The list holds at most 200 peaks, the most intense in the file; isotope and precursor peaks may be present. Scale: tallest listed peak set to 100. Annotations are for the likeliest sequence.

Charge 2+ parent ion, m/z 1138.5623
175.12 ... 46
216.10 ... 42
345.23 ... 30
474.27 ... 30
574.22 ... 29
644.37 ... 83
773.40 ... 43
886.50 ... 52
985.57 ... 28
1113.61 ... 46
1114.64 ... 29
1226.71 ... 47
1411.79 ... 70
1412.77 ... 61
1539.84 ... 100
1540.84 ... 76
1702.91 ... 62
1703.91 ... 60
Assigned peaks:
y1 +R: 175.12
y3 +AV: 345.23
y4 +E: 474.27
y6 +GL: 644.37
y7 +E: 773.40
y8 +L: 886.50
y9 +V: 985.57
y10 +Q: 1113.61
y11 +I: 1226.71
y13 +GQ: 1411.79
y15 +GA: 1539.84
y16 +Y: 1702.91
b2 +SQ: 216.10
b5 +DNE: 574.22
y15 isotope: 1540.84
y16 isotope: 1703.91
Assignment: SQDNEYGAGQIQVLEGLEAVR (99%)
Monoisotopic mass: 2275.1081 Da | Share of listed intensity explained: 90% | Cleavages seen: 13 of 20 | From protein: DNA gyrase subunit B (gyrB, D4GZ01) | Residues: 2-22 | Taxon: Haloferax volcanii | Observed mass: 2275.110 Da | Residues the ladder does not order: S1-Q2, D3-E5, G7-A8, G9-Q10, G16-L17, A19-V20

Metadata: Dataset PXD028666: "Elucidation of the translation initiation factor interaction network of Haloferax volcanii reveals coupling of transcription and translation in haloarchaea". Sample organism: Haloferax volcanii. Conditions of this sample: material: cytoplasmic extract, nickel affinity eluate; extract: His6-tag co-affinity isolation, tryptic digest. Digestion: trypsin. These are HCD spectra acquired on LTQ Orbitrap Velos.